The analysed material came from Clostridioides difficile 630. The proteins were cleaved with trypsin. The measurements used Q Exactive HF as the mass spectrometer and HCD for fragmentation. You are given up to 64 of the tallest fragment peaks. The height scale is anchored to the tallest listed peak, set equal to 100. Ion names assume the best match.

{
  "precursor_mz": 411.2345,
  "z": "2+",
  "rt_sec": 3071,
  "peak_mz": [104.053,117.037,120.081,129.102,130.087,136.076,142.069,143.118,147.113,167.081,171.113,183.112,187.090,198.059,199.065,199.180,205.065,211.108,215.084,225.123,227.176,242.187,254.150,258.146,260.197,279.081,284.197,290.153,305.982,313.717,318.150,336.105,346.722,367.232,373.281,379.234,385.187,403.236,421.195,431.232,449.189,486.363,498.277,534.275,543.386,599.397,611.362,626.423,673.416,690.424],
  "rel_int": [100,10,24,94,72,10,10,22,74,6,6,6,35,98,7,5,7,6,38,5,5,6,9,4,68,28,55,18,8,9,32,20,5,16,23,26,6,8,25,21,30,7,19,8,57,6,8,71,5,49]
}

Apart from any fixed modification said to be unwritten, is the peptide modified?
Yes, it carries oxidation on M2.

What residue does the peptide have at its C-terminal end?
Lysine, written K.

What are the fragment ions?
147.113 -> y1; 260.197 -> y2; 373.281 -> y3; 486.363 -> y4; 543.386 -> y5; 690.424 -> y6; 279.081 -> b2; 336.105 -> b3; 449.189 -> b4; 129.102 -> y1-H2O; 130.087 -> y1-NH3; 242.187 -> y2-H2O; 626.423 -> y6-CH4SO; 215.084 -> b2-CH4SO; 385.187 -> b4-CH4SO; 498.277 -> b5-CH4SO; 611.362 -> b6-CH4SO; 421.195 -> a4; 379.234 -> precursor-CH4SO(2+); 143.118 -> internal GL-CO; 171.113 -> internal GL; 199.180 -> internal LI-CO; 205.065 -> internal M[Oxidation]G; 227.176 -> internal LI; 284.197 -> internal GLI; 318.150 -> internal M[Oxidation]GL; 431.232 -> internal M[Oxidation]GLI; 104.053 -> immonium M

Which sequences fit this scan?
MM[Oxidation]GLILK - 0.90; else M[Oxidation]MGLILK - 0.10

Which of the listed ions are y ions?
y1, y2, y3, y4, y5 and y6.

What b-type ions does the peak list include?
b2, b3 and b4.

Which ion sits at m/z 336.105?
m/z 336.105 = b3; the first 3 residues (MMG), charge 1+.

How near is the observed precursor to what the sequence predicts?
The m/z should be 411.2348 in theory, so the error is -0.8 ppm.